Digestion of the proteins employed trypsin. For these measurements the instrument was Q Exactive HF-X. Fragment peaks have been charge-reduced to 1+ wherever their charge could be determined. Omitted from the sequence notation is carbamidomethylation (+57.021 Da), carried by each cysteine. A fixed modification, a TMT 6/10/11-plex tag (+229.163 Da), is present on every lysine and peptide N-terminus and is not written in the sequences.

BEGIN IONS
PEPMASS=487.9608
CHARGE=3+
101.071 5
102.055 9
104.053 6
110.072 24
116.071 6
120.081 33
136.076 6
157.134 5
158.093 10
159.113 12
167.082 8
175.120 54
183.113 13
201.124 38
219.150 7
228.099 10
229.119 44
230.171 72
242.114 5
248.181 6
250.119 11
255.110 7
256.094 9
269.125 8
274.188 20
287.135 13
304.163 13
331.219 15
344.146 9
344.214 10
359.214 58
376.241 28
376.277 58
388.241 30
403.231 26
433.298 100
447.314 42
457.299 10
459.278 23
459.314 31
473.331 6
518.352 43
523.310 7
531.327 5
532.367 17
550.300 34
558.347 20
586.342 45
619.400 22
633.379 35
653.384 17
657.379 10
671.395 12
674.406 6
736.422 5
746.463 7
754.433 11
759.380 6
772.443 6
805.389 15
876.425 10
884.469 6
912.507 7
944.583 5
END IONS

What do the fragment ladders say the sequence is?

The precursor ion (m/z 487.9608, charge 3+) has a neutral mass of 1460.861 Da.

y series, read from the C-terminus, starting from water plus a proton (19.018):
y1 376.277: +357.259 = K(+229.16)
y2 433.298: +57.021 = G
y3 532.367: +99.069 = V
y4 619.400: +87.033 = S
What remains between the final y ion and the whole peptide (MH+)? 842.47 = a stretch of undetermined residues

For the b series, read from the N-terminus and start from a proton (1.007):
b1 331.219: +330.212 = T with the terminal +229.16
b2 388.241: +57.022 = G
b 671.395: +283.154 = a stretch of undetermined residues
b 772.443: +101.048 = T

Joining the ladders at b 772.443 and y 619.400: 71.03 = A

What the steps support is TG{283.154}TASVGK; they leave the rest open.

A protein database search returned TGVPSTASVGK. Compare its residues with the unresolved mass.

VPS weighs 283.153, for the gap of 283.154.
Whole peptide: calculated 1460.860 Da, measured 1460.861.

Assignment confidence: almost certain
Annotation:
230.17 → tag ion
331.22 → b1
376.28 → y1
388.24 → b2
433.30 → y2
459.31 → a3
532.37 → y3
619.40 → y4
653.38 → b5-H2O
671.40 → b5
754.43 → b6-H2O
772.44 → b6
912.51 → b8-H2O